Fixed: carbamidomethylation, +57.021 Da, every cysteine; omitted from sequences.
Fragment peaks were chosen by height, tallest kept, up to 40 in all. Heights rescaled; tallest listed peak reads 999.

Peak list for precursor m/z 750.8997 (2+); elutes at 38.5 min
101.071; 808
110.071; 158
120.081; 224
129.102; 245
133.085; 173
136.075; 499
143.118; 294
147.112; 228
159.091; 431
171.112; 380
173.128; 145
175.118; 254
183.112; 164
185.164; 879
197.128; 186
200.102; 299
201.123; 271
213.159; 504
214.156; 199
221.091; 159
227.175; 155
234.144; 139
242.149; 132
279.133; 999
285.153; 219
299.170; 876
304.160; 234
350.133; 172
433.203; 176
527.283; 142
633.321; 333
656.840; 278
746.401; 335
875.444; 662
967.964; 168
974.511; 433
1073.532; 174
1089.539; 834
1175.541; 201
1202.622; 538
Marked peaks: 175.118 y1 +R, 304.160 y2 +E, 433.203 y3 +E, 633.321 y5 +TV, 746.401 y6 +L, 875.444 y7 +E, 974.511 y8 +V, 1089.539 y9 +D, 1202.622 y10 +L, 171.112 b2 +VA, 299.170 b3 +Q, 527.283 b5 +LD, 656.840 y11-18^2, 143.118 a2, 173.128 internal-TV-28, 183.112 internal-TV-18, 200.102 internal-AQ, 201.123 internal-TV, 214.156 internal-QL-28, 242.149 internal-QL, 101.071 immonium Q
Call: VAQLDVELTVEER (confident, 99%)
Mods: none
Calculated mass: 1499.7831 Da
Bond coverage: 10 of 12
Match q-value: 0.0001
Observed mass: 1499.785 Da
Stretches of unproven order: V1-A2, T9-V10

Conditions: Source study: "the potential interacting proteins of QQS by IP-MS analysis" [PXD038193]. Sampled organism(s): Arabidopsis thaliana. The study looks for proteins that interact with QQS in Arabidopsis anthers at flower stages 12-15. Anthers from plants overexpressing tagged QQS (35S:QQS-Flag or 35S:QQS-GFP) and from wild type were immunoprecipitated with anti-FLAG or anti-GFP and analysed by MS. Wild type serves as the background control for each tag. Experimental condition: material: anthers; time: flower stage 12-15; genotype: wild type; extract: anti-FLAG immunoprecipitation. The protein sample was treated with trypsin for digestion. Spectra were recorded on LTQ using HCD fragmentation.